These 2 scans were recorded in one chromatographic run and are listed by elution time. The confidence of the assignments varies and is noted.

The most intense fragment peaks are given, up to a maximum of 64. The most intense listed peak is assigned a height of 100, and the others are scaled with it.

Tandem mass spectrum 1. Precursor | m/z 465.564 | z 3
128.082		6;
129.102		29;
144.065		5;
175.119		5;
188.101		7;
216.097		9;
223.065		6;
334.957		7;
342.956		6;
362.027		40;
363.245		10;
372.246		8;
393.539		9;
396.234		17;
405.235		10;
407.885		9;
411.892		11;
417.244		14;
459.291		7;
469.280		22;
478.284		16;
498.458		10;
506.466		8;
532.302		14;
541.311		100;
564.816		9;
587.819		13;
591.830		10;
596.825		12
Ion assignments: 459.291 [y4], 372.246 [y6(2+)], 478.284 [y8(2+)], 216.097 [b2], 129.102 [y1-18], 363.245 [y6-18(2+)], 469.280 [y8-18(2+)], 541.311 [y10-98(2+)], 591.830 [y11-98(2+)], 188.101 [a2]
Plausible peptides:
1. NTGS[Phospho]PDRKPSKK (good)
Formula: C54H96N19O22P
Order not fixed by the main ion series: N1-T2, G3-S4, P5-D6, R7-K8, P9-K12

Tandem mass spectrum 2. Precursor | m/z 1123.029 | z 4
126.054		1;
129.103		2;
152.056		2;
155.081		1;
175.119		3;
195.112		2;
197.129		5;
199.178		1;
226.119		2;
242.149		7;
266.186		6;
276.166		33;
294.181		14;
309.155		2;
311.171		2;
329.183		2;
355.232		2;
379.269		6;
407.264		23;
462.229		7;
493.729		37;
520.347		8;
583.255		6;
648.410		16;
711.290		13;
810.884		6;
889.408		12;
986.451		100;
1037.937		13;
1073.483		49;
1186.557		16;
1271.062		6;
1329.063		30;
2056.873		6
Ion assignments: no assignments
Plausible peptides: unassigned

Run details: Sample source (organism): Homo sapiens. Experimental condition: material: cancer cell line. The proteins had been digested by trypsin. These spectra were measured on Q Exactive Plus.